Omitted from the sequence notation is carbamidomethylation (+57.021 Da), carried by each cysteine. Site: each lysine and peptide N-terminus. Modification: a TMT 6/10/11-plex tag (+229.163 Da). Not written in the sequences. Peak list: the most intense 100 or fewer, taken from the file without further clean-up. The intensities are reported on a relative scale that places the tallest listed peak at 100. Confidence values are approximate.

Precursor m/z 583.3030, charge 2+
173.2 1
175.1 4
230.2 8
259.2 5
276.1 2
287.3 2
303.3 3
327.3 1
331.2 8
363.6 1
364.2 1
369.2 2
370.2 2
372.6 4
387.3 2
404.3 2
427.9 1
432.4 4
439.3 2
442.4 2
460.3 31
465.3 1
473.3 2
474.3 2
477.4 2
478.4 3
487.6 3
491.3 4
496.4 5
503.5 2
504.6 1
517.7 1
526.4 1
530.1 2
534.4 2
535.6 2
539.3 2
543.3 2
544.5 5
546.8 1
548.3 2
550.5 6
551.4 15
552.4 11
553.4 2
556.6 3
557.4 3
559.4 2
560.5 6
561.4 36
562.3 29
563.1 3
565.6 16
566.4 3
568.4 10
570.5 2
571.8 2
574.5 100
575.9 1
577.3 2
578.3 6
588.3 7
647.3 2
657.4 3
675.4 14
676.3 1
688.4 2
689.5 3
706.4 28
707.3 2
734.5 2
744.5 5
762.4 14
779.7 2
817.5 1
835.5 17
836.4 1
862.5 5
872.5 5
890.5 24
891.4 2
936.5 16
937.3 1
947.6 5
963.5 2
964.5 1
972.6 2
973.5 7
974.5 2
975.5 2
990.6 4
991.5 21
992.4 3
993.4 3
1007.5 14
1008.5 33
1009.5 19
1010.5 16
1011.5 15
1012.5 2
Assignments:
175.1	y_1 +R
404.3	y_3 +QT
491.3	y_4 +S
578.3	y_5 +S
706.4	y_6 +Q
835.5	y_7 +E
331.2	b_1 +T
460.3	b_2 +E
588.3	b_3 +Q
675.4	b_4 +S
762.4	b_5 +S
890.5	b_6 +Q
991.5	b_7 +T
259.2	y_2-NH3
561.4	y_5-NH3
688.4	y_6-H2O
689.5	y_6-NH3
657.4	b_4-H2O
744.5	b_5-H2O
872.5	b_6-H2O
973.5	b_7-H2O
303.3	a_1
432.4	a_2
862.5	a_6
574.5	precursor-H2O(2+)
676.3	b_4 isotope
707.3	y_6 isotope
836.4	y_7 isotope
891.4	b_6 isotope
992.4	b_7 isotope
Match: TEQSSQTR
Probability correct: 99%
Next best: none close
Mods: only the fixed ones
Calculated mass: 1164.5938 Da
Precursor mass error: -2.0 ppm
Intensity explained: 53%
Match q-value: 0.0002
From protein: OTU domain-containing protein 4 (OTUD4, Q01804)
Measured neutral mass: 1164.591 Da

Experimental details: Sampled organism(s): Homo sapiens. Protease for the digest: trypsin. How were the spectra acquired? On Orbitrap Fusion Lumos, using CID. MS2 resolution: low (0.5 m/z tolerance).